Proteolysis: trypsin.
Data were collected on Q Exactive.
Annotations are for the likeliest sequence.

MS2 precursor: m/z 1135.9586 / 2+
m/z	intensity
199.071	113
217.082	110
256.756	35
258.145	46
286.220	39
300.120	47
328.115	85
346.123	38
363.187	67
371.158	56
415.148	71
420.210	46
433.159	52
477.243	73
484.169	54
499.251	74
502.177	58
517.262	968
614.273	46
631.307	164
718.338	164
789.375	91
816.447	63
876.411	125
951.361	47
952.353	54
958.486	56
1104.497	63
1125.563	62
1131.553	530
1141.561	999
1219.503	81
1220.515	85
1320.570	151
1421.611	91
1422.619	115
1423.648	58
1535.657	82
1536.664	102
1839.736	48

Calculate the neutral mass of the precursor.
2269.903 Da, from (m/z − 1.00728) × 2.

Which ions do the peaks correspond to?
- 363.187: y3 +SEK
- 420.210: y4 +G
- 517.262: y5 +P
- 631.307: y6 +N
- 718.338: y7 +S
- 789.375: y8 +A
- 876.411: y9 +S
- 1104.497: y11 +NN
- 1320.570: y13 +TD
- 1421.611: y14 +T
- 1535.657: y15 +N
- 217.082: b2 +DT
- 346.123: b3 +E
- 433.159: b4 +S
- 951.361: b9
- 258.145: y2-H2O
- 499.251: y5-H2O
- 614.273: y6-NH3
- 199.071: b2-H2O
- 328.115: b3-H2O
- 415.148: b4-H2O
- 502.177: b5-H2O
- 371.158: PGSE internal
- 1422.619: y14 isotope
- 1536.664: y15 isotope

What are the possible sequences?
DTESSSENTTDNNSASNPGSEK
Conf.: 99%